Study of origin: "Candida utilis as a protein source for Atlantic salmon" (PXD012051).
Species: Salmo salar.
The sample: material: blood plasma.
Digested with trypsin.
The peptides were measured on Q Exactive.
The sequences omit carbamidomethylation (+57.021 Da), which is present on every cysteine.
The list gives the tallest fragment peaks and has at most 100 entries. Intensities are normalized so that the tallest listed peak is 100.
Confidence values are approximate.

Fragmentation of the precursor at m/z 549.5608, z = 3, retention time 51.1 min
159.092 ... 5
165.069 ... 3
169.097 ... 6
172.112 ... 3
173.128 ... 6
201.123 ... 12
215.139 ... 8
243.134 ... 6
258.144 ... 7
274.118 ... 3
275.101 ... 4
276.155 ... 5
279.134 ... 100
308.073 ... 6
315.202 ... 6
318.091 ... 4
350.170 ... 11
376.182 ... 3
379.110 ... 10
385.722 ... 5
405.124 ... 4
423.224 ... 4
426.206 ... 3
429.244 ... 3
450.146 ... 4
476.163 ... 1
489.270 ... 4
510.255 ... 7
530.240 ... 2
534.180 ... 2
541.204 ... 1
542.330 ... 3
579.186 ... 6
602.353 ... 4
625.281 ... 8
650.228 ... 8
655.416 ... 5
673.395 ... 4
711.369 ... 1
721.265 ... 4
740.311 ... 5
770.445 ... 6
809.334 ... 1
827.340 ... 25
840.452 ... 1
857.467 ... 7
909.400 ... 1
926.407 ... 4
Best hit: M[+15.9949]CAAEAAVSDDSFEK, probability 0.99
Modified residues: oxidation on M1; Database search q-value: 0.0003; Source protein: Albumin 1 (alb1, P21848); Measured neutral mass: 1645.661 Da
Fragment ions: 827.34 = y7; 379.11 = b3; 650.23 = b6; 625.28 = y5; 510.26 = y4; 258.14 = y2-18; 308.07 = b2; 579.19 = b5; 740.31 = y6; 276.16 = y2; 926.41 = y8; 450.15 = b4; 318.09 = int(SDD); 405.12 = int(SDDS); 423.22 = y3; 721.27 = b7; 809.33 = y7-18
Probably co-isolated: LESPAIINDK (2+, m/z 550.30): 243.13 = b2; 376.18 = y3; 489.27 = y4; 602.35 = y5; 857.47 = y8